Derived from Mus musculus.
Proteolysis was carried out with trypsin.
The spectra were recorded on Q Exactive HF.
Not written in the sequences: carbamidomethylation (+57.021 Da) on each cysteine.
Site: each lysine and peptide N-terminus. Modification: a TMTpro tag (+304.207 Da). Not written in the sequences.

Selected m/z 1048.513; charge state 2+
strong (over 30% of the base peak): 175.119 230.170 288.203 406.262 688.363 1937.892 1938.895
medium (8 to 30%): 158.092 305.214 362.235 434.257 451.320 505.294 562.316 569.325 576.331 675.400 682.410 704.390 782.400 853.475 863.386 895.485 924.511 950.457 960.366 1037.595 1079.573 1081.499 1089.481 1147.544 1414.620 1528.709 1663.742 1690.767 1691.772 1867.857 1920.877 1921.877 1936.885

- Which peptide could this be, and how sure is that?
  #1 TYLGNALVCTCYGGSR 0.99

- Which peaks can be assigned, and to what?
  m/z 175.119: y1
m/z 960.366: y8
m/z 1414.620: y13
m/z 1690.767: y15
m/z 406.262: b1
m/z 569.325: b2
m/z 682.410: b3
m/z 853.475: b5
m/z 924.511: b6
m/z 1037.595: b7
m/z 158.092: y1-NH3
m/z 305.214: intact tag
m/z 1691.772: y15 isotope

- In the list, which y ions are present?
  y1, y8, y13 and y15.